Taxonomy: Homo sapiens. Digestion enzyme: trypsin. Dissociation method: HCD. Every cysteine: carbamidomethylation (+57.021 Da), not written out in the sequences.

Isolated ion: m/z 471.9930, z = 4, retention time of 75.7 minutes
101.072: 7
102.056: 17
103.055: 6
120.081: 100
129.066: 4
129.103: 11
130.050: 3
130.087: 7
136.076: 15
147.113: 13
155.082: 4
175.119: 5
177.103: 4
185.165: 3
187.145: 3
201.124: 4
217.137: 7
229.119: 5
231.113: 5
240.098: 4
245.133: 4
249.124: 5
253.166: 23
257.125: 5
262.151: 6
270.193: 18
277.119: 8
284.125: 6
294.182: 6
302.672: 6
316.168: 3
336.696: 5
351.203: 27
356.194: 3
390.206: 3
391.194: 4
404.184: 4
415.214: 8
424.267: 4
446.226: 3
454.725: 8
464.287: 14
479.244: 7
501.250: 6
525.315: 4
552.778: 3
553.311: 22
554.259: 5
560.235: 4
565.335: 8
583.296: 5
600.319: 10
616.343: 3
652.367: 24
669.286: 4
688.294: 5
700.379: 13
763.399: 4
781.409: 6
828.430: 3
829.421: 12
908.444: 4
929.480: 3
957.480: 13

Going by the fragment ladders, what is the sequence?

Precursor m/z 471.9930, charge 4+, neutral mass 1883.943 Da.

y series, read from the C-terminus, beginning at water plus a proton (19.018):
y1 147.113: +128.095 = K
y2 294.182: +147.069 = F
y3 351.203: +57.021 = G
y4 464.287: +113.084 = L/I
y5 565.335: +101.048 = T
y6 652.367: +87.032 = S
y7 781.409: +129.042 = E
MH+ - last y ion: 1103.54 = an unassigned stretch

For the b series, read from the N-terminus and start from a proton (1.007):
b2 270.193: +269.186 = tentatively L/I + R, order unknown
b4 424.267: +154.074 = tentatively G + P, order unknown
b5 553.311: +129.044 = E
b6 700.379: +147.068 = F
b7 829.421: +129.042 = E
b8 957.480: +128.059 = Q

b 957.480 plus y 781.409 differs from the neutral mass plus two protons by 147.07 = F

What the steps support is <269.186><154.074>EFEQFESTLGFK; they leave the rest open. Mass does not tell L from I, so L stands for either.

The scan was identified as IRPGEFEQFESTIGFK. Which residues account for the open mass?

IR weighs 269.185, for the gap of 269.186.
PG weighs 154.074, for the gap of 154.074.
Calculated mass 1883.942 Da; observed 1883.943 Da.

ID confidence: secure
Peak annotations: 101.072 immonium Q, 102.056 immonium E, 120.081 immonium F, 129.103 y1-H2O, 130.087 y1-NH3, 147.113 y1, 155.082 int(PG), 175.119 b3-H2O^2+, 249.124 int(EF-CO), 253.166 b2-NH3, 270.193 b2, 277.119 int(EF), 284.125 int(PGE), 294.182 y2, 351.203 y3, 415.214 b7^2+, 424.267 b4, 464.287 y4, 479.244 b8^2+, 525.315 a5, 552.778 b9^2+, 553.311 b5, 560.235 int(PGEFE), 565.335 y5, 652.367 y6, 688.294 int(PGEFEQ), 700.379 b6, 763.399 y7-H2O, 781.409 y7, 829.421 b7, 929.480 a8, 957.480 b8